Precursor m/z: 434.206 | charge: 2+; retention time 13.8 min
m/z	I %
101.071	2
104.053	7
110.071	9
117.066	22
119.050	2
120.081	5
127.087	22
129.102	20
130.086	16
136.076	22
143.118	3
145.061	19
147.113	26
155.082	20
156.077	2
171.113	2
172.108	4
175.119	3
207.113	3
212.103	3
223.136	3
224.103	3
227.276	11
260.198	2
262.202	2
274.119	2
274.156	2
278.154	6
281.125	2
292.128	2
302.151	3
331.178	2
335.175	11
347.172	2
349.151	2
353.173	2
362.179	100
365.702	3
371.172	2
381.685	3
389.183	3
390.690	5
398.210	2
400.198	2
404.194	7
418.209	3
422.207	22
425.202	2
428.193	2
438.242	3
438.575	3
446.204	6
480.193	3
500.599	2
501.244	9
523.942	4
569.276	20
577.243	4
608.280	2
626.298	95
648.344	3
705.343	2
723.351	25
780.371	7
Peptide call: SGPGFSGMK [very strong, 99%]
Elemental formula: C37H58N10O12S
Explained intensity: 81%
Bond coverage: 8 of 8
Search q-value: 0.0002
Measured neutral mass: 866.397 Da
Specificity: one end was not made by the enzyme
Residues the ladder does not order: none
Fragment matches:
104.053: imm(M)
117.066: a2
120.081: imm(F)
127.087: int(GP-CO)
129.102: y1-H2O
130.086: y1-NH3
145.061: b2
147.113: y1
155.082: int(GP)
212.103: int(GPG)
224.103: b3-H2O
274.119: int(GFS-H2O)
278.154: y2
281.125: b4-H2O
292.128: int(GFS)
302.151: int(PGF)
335.175: y3
349.151: int(GFSG)
353.173: y7-H2O 2+
362.179: y7 2+
381.685: y8-H2O 2+
389.183: int(PGFS)
390.690: y8 2+
404.194: y4-H2O
418.209: a5
422.207: y4
425.202: precursor-H2O 2+
428.193: b5-H2O
446.204: b5
569.276: y5
577.243: int(PGFSGM)
626.298: y6
705.343: y7-H2O
723.351: y7
780.371: y8

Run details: The proteins had been digested by trypsin. Ions fragmented via HCD.